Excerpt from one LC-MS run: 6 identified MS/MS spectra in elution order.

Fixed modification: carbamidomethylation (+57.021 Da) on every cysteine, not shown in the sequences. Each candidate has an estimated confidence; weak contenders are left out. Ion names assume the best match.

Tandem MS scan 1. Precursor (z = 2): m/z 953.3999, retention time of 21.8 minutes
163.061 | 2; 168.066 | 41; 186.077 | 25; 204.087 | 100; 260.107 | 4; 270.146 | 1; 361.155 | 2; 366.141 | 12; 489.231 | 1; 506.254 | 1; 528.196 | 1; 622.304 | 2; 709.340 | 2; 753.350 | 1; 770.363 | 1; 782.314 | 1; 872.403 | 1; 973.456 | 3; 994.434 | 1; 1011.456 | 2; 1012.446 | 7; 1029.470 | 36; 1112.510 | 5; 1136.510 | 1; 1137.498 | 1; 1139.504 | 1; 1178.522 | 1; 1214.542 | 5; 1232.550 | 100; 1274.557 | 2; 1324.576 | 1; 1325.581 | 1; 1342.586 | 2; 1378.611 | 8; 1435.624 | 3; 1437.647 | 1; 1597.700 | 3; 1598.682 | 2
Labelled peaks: 506.25 = y5+, 770.36 = y7+ +TY, 260.11 = b2+ +VC, 361.16 = b3+ +T, 782.31 = b7+, 489.23 = y5-NH3+, 753.35 = y7-NH3+, 168.07 = oxonium HexNAc-2H2O, 186.08 = oxonium HexNAc-H2O, 204.09 = oxonium HexNAc, 366.14 = oxonium HexHexNAc, 528.20 = oxonium Hex2HexNAc, 1029.47 = Y0+, 1232.55 = Y1+, 1378.61 = Y1+Fuc+, 1435.62 = Y2+, 1597.70 = Y3+
ID: VCTYSN(HexNAc2Hex2Fuc1)GTK
Estimated confidence: strong
Also possible: none close
Modifications: an N-glycan of composition HexNAc2Hex2Fuc1 on N6; Cleavages seen: 4 of 8; From protein: Cathepsin B (Q9BLI9); Taxon: Bombyx mori; Measured neutral mass: 1904.785 Da

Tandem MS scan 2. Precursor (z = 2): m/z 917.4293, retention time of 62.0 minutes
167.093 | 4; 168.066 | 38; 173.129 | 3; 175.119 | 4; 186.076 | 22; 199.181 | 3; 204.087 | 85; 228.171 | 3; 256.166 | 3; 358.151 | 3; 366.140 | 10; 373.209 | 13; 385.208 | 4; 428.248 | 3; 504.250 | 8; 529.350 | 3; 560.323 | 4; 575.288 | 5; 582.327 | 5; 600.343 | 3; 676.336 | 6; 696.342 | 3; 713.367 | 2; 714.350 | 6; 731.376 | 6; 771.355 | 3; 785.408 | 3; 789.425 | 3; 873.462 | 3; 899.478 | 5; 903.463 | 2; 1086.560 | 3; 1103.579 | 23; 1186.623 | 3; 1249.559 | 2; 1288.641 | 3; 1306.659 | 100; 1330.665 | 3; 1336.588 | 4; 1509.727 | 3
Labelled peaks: 373.21 = y3+ +PEK, 504.25 = y4+ +M, 575.29 = y5+ +A, 676.34 = y6+ +T, 789.43 = y7+ +L, 903.46 = y8+ +N, 428.25 = b4+, 600.34 = b6+ +TA, 731.38 = b7+ +M, 582.33 = b6-H2O+, 713.37 = b7-H2O+, 714.35 = b7-NH3+, 173.13 = a2+, 168.07 = oxonium HexNAc-2H2O, 186.08 = oxonium HexNAc-H2O, 204.09 = oxonium HexNAc, 366.14 = oxonium HexHexNAc, 1103.58 = Y0+, 1306.66 = Y1+, 1509.73 = Y2+
ID: SLN(HexNAc2Hex2)LTAMPEK
Estimated confidence: strong
Also possible: none close
Modifications: an N-glycan of composition HexNAc2Hex2 on N3; Cleavages seen: 6 of 9; From protein: Angiotensin-converting enzyme (BmAcer, Q9NDS8); Taxon: Bombyx mori; Measured neutral mass: 1832.844 Da

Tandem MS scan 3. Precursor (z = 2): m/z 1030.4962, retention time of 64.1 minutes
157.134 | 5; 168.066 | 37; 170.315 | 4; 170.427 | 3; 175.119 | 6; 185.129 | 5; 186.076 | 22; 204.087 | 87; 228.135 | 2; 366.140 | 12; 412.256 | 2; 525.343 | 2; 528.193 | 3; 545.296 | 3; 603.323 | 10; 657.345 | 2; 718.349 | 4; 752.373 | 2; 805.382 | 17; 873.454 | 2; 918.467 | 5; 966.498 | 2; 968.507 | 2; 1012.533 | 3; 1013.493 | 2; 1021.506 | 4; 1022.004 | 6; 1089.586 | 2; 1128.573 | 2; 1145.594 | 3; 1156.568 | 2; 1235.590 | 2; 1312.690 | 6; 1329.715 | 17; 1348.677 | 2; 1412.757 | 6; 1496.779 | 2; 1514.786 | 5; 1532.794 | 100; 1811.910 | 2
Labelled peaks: 175.12 = y1+ +R, 603.32 = y5+, 718.35 = y6+ +D, 805.38 = y7+ +S, 918.47 = y8+ +I, 1145.59 = y10+ +IN, 185.13 = b2+ +AI, 412.26 = b4+ +IN, 525.34 = b5+ +I, 1128.57 = y10-NH3+, 157.13 = a2+, 168.07 = oxonium HexNAc-2H2O, 186.08 = oxonium HexNAc-H2O, 204.09 = oxonium HexNAc, 366.14 = oxonium HexHexNAc, 528.19 = oxonium Hex2HexNAc, 1329.72 = Y0+, 1532.79 = Y1+, 228.14 = IN internal
ID: AIIN(HexNAc2Hex2)ISDNTNVR
Estimated confidence: strong
Also possible: none close
Modifications: an N-glycan of composition HexNAc2Hex2 on N4; Cleavages seen: 6 of 11; From protein: 30K protein 24 (101735775, H9B457); Taxon: Bombyx mori; Measured neutral mass: 2058.978 Da

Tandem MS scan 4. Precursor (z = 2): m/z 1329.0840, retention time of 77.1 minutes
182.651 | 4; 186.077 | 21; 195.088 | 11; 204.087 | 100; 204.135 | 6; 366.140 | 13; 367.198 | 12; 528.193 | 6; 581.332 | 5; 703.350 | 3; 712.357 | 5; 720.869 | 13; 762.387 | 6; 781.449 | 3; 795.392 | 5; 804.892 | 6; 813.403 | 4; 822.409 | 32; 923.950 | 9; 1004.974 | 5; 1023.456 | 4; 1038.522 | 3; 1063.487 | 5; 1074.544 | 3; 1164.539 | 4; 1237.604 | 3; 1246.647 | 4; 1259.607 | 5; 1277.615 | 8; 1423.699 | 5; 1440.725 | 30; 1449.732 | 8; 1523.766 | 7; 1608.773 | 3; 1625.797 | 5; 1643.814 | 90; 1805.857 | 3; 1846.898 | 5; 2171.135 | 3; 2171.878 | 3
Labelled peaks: 204.14 = y2+ +GK, 367.20 = y3+ +Y, 581.33 = y5+ +TI, 781.45 = y7+ +TV, 1246.65 = y11+, 195.09 = b2+ +GH, 1074.54 = b10+, 1237.60 = b11+ +Y, 186.08 = oxonium HexNAc-H2O, 204.09 = oxonium HexNAc, 366.14 = oxonium HexHexNAc, 528.19 = oxonium Hex2HexNAc, 720.87 = Y0++, 822.41 = Y1++, 923.95 = Y2++, 1004.97 = Y3++, 1440.73 = Y0+, 1643.81 = Y1+, 1846.90 = Y2+
ID: GHGFN(HexNAc2Hex5)FTVTIYGK
Estimated confidence: strong
Also possible: none close
Modifications: an N-glycan of composition HexNAc2Hex5 on N5; Cleavages seen: 5 of 12; Measured neutral mass: 2656.153 Da

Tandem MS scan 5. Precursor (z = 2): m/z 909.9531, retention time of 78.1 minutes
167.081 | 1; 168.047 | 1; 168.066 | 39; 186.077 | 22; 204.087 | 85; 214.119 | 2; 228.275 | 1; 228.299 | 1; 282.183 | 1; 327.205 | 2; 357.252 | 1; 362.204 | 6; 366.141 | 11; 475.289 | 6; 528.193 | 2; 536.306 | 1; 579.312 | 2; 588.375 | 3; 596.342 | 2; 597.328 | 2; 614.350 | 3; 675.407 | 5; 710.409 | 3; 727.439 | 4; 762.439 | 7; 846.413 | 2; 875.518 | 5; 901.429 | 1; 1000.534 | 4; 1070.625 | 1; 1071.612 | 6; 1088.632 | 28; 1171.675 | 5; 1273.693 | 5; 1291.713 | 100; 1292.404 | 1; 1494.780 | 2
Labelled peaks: 362.20 = y3+ +SQK, 475.29 = y4+ +I, 588.38 = y5+ +L, 675.41 = y6+ +S, 762.44 = y7+ +S, 875.52 = y8+ +I, 214.12 = b2+ +VN, 327.21 = b3+ +I, 614.35 = b6+ +SSL, 727.44 = b7+ +I, 596.34 = b6-H2O+, 597.33 = b6-NH3+, 710.41 = b7-NH3+, 168.07 = oxonium HexNAc-2H2O, 186.08 = oxonium HexNAc-H2O, 204.09 = oxonium HexNAc, 366.14 = oxonium HexHexNAc, 528.19 = oxonium Hex2HexNAc, 1088.63 = Y0+, 1291.71 = Y1+
ID: VN(HexNAc2Hex2)ISSLISQK
Estimated confidence: strong
Also possible: none close
Modifications: an N-glycan of composition HexNAc2Hex2 on N2; Cleavages seen: 6 of 9; From protein: Arylphorin subunit alpha (A0A8R2C8Y4); Taxon: Bombyx mori; Measured neutral mass: 1817.892 Da

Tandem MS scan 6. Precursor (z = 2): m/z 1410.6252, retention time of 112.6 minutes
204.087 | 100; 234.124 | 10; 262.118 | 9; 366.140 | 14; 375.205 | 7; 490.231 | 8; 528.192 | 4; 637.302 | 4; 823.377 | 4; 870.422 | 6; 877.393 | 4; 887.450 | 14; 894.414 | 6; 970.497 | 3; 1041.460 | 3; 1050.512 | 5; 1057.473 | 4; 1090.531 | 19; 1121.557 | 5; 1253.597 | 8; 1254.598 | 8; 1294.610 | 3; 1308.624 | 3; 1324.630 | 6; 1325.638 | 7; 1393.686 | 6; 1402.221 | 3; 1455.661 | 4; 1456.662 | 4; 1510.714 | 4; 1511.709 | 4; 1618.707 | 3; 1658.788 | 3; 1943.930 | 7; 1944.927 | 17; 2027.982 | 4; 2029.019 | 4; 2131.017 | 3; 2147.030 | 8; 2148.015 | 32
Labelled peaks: 887.45 = y8+, 1050.51 = y9+ +Y, 1121.56 = y10+ +A, 262.12 = b2+ +NF, 375.21 = b3+ +L, 490.23 = b4+ +D, 637.30 = b5+ +F, 823.38 = b6+ +W, 894.41 = b7+ +A, 1057.47 = b8+ +Y, 1510.71 = b12+, 870.42 = y8-NH3+, 877.39 = b7-NH3+, 234.12 = a2+, 204.09 = oxonium HexNAc, 366.14 = oxonium HexHexNAc, 528.19 = oxonium Hex2HexNAc, 1943.93 = Y0+, 2147.03 = Y1+, 1511.71 = b12+ isotope
ID: NFLDFWAYPLNETDAK plus an N-glycan near 876 Da; its composition is open
Estimated confidence: strong
Also possible: none close
Measured neutral mass: 2819.236 Da

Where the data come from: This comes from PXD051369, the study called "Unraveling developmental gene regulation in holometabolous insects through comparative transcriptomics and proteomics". The sample material stems from Bombyx mori. Conditions of this sample: material: whole animal; time: pupa, day 3 post-pupation; stage: pupa. Cleavage enzyme: trypsin. The instrument in this experiment was Orbitrap Exploris 480; ions were fragmented by HCD.